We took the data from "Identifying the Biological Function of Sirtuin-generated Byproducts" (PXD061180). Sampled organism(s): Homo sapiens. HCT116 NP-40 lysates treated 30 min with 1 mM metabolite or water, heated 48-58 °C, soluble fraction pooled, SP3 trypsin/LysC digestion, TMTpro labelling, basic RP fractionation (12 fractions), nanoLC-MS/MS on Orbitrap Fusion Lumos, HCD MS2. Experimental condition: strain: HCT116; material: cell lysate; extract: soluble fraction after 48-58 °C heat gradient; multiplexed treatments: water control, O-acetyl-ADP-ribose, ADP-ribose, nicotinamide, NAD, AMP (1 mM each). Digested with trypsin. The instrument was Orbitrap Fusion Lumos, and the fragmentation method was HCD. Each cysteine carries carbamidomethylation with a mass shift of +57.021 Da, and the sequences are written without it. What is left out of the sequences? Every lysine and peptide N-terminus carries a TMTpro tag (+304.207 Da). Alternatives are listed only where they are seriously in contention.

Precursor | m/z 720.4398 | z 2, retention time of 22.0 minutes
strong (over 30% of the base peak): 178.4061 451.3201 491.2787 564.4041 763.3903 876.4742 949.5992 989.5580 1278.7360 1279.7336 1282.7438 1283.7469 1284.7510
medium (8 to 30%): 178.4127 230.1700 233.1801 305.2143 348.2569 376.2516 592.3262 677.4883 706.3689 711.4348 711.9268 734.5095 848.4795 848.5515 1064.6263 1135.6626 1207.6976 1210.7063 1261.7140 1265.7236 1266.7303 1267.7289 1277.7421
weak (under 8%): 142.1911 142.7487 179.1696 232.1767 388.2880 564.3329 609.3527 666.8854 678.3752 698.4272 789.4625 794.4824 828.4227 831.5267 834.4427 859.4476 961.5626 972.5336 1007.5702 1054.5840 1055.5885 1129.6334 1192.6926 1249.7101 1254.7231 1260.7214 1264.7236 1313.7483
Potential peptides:
* ADTNGIIK (confidence 99%)
Mods: only the fixed ones; Theoretical neutral mass: 1438.8641 Da; Precursor error: +0.7 ppm; Backbone bonds with an ion: 7 of 7; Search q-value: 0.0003; Organism: Homo sapiens; Neutral mass: 1438.865 Da
Fragment assignments: y1 451.3201 | b6 876.4742 | b7 989.5580 | y2 564.4041 | b2 491.2787 | b5 763.3903 | y6 949.5992 | y4 734.5095 | b1 376.2516 | a6 848.4795 | precursor-NH3(2+) 711.9268 | y7 1064.6263 | b4 706.3689 | tag ion 305.2143 | y5 848.5515 | precursor-H2O(2+) 711.4348 | b3 592.3262 | y3 677.4883 | a1 348.2569 | b7-NH3 972.5336 | b6-NH3 859.4476 | a7 961.5626 | y5-NH3 831.5267 | a4 678.3752 | a3 564.3329